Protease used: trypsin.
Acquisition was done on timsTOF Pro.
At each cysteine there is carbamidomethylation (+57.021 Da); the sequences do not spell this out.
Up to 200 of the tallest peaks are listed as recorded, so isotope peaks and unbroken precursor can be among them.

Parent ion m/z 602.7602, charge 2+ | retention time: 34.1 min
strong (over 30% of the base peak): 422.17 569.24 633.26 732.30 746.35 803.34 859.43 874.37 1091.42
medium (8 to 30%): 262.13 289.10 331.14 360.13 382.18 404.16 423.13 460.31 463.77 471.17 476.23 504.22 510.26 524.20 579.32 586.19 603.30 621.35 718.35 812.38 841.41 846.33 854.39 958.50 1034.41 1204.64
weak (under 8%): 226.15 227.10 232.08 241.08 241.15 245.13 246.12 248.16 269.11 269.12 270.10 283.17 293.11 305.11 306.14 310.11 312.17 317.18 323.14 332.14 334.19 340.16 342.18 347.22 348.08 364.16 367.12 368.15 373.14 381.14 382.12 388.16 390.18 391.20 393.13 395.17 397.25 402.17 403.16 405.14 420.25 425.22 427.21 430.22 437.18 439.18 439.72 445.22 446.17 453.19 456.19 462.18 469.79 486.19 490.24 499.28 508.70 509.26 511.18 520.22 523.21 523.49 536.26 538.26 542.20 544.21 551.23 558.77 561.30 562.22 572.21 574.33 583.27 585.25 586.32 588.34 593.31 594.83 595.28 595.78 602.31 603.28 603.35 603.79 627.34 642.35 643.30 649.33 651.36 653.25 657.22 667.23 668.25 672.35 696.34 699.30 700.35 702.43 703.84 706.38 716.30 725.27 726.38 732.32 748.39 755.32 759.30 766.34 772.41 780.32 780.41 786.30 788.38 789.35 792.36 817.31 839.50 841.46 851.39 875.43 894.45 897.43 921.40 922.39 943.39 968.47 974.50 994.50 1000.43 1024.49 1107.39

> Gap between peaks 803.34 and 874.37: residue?
The step is 71.03; alanine (A) has residue mass 71.04 and matches it.

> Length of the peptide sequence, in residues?
Residues: 10.

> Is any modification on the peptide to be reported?
No, there is none to report.

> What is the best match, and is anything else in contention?
* IGCAAYFCDK - firm

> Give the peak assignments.
289.10 -> int(GCA), 306.14 -> int(AAY), 331.14 -> b3, 360.13 -> int(GCAA), 404.16 -> y3-H2O, 405.14 -> y3-NH3, 422.17 -> y3, 423.13 -> int(FCD), 508.70 -> y8-H2O²⁺, 542.20 -> int(AYFC), 551.23 -> y4-H2O, 569.24 -> y4, 586.19 -> int(YFCD), 732.30 -> y5, 786.30 -> y6-NH3, 803.34 -> y6, 874.37 -> y7, 1034.41 -> y8, 1091.42 -> y9

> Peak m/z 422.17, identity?
The ion y3 gives the peak at m/z 422.17; it corresponds to the last 3 residues (CDK), charge 1+.

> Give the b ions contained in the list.
b3.